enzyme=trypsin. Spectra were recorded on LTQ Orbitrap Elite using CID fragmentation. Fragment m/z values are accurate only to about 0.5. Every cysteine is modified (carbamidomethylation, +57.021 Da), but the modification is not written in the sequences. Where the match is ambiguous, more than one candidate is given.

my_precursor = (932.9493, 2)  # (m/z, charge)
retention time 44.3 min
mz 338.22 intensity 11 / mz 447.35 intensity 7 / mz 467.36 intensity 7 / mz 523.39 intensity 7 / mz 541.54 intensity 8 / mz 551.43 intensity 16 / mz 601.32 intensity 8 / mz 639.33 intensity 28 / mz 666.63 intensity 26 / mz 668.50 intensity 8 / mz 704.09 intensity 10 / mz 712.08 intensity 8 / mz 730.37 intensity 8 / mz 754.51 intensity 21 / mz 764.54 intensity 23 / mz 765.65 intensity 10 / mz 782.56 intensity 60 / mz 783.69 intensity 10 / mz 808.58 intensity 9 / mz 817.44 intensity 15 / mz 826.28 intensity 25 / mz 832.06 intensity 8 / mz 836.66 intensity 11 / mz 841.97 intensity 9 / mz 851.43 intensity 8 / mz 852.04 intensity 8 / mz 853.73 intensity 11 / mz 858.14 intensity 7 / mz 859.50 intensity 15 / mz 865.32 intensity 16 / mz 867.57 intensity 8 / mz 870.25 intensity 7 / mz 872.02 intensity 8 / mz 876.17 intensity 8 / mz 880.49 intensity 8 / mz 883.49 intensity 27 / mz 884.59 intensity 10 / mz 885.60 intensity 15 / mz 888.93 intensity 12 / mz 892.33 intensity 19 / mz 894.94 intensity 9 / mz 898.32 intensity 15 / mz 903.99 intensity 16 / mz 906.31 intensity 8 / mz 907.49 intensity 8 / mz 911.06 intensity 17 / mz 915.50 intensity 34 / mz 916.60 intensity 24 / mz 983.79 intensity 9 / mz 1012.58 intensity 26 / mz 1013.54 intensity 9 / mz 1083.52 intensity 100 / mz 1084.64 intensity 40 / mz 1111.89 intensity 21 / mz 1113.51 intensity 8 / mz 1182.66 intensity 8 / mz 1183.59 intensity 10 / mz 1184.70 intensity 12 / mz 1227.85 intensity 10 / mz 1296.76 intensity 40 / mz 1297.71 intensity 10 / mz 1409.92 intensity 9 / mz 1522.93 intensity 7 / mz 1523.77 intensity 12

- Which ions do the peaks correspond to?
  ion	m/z
y2	338.22
y3	467.36
y5	639.33
y6	754.51
y7	883.49
y8	1012.58
y9	1083.52
y10	1182.66
y11	1296.76
y12	1409.92
y13	1522.93
y14²⁺	826.28
b7	782.56
b8	853.73
b10	1111.89
b5-H2O	551.43
b6-NH3	666.63
b7-H2O	764.54
b8-NH3	836.66
a5	541.54
b7 iso1	783.69
y7 iso1	884.59
y8 iso1	1013.54
y9 iso1	1084.64
y11 iso1	1297.71

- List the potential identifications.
  * TLQLLNVAEEDDGEYR [99%]

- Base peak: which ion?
  Peak at m/z 1083.52, assigned y9: the last 9 residues (AEEDDGEYR), charge 1+.